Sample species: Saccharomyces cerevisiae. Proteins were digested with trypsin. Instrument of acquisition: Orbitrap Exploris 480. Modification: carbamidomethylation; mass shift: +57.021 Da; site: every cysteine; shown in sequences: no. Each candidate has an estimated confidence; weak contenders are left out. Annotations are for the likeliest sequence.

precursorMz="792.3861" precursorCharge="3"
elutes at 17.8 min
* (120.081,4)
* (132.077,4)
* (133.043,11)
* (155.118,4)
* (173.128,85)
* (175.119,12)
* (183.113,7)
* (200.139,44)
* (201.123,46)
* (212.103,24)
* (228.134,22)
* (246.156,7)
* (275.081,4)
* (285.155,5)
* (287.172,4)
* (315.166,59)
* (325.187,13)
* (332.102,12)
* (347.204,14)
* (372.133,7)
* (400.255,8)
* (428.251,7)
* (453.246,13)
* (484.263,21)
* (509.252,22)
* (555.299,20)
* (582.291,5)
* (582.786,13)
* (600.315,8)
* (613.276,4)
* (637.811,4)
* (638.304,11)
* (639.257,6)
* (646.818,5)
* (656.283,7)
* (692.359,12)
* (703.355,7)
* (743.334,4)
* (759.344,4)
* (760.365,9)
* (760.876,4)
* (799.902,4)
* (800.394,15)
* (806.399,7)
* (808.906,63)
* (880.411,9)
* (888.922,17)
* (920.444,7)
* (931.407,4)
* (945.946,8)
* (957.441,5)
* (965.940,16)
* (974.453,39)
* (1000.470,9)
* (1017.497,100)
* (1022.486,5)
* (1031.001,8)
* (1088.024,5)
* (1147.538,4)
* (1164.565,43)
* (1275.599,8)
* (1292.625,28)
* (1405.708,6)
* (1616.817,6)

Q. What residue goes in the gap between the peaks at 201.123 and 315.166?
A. Gap 114.043: asparagine (N), residue mass 114.043.

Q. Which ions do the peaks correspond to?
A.
175.119 y1 +R
246.156 y2 +A
347.204 y3 +T
484.263 y4 +H
555.299 y5 +A
692.359 y6 +H
806.399 y7 +N
920.444 y8 +N
1017.497 y9 +P
509.252 y9^2+
1164.565 y10 +F
582.786 y10^2+
1292.625 y11 +Q
646.818 y11^2+
1405.708 y12 +I
703.355 y12^2+
1616.817 y14 +PN
808.906 y14^2+
888.922 y15^2+ +C
945.946 y16^2+ +N
974.453 y17^2+ +G
1031.001 y18^2+ +I
1088.024 y19^2+ +N
201.123 b2 +SL
315.166 b3 +N
428.251 b4 +I
759.344 b7 +GNC
1000.470 y9-NH3
1147.538 y10-NH3
1275.599 y11-NH3
637.811 y11-H2O^2+
638.304 y11-NH3^2+
799.902 y14-H2O^2+
800.394 y14-NH3^2+
880.411 y15-NH3^2+
965.940 y17-NH3^2+
1022.486 y18-NH3^2+
183.113 b2-H2O
582.291 b6-NH3
173.128 a2
287.172 a3
400.255 a4
200.139 LN-CO internal
212.103 PN internal
228.134 LN internal
275.081 NC internal
285.155 NIG internal
325.187 PNI internal
332.102 GNC internal
372.133 NCP internal
453.246 PNIQ internal
600.315 PNIQF internal
120.081 F immonium
133.043 C(cam) immonium

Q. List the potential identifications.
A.
#1 SLNIGNCPNIQFPNNHAHTAR, probability 99%

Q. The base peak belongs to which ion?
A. It is y9 at m/z 1017.497: the last 9 residues (PNNHAHTAR), charge 1+.